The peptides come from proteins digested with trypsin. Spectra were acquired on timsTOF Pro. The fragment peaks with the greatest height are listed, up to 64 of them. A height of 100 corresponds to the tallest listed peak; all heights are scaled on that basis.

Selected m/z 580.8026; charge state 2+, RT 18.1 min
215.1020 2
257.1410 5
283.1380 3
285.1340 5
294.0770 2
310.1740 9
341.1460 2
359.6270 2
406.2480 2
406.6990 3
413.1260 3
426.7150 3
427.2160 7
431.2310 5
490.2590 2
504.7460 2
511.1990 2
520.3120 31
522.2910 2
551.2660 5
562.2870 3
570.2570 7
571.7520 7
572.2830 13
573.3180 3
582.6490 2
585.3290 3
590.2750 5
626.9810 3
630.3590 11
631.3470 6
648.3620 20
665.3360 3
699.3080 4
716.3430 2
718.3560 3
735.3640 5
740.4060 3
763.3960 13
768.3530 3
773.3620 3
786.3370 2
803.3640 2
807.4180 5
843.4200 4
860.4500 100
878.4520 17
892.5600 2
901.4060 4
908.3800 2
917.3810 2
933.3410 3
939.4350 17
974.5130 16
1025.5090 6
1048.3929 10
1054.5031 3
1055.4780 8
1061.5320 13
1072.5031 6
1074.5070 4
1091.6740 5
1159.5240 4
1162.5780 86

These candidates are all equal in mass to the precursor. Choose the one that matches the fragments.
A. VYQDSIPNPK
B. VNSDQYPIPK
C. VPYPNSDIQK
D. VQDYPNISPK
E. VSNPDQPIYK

E fits best. b and y ions matched: 1 for A, 2 for B, 1 for C, 1 for D and 7 for E.

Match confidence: 99%
Marked peaks: 860.4500 (y7); 520.3120 (y4); 648.3620 (y5); 974.5130 (y8); 1061.5320 (y9); 763.3960 (y6); 572.2830 (precursor-NH3(2+)); 310.1740 (y2); 631.3470 (y5-NH3); 843.4200 (y7-NH3); 283.1380 (b3-H2O); 341.1460 (int PDQ)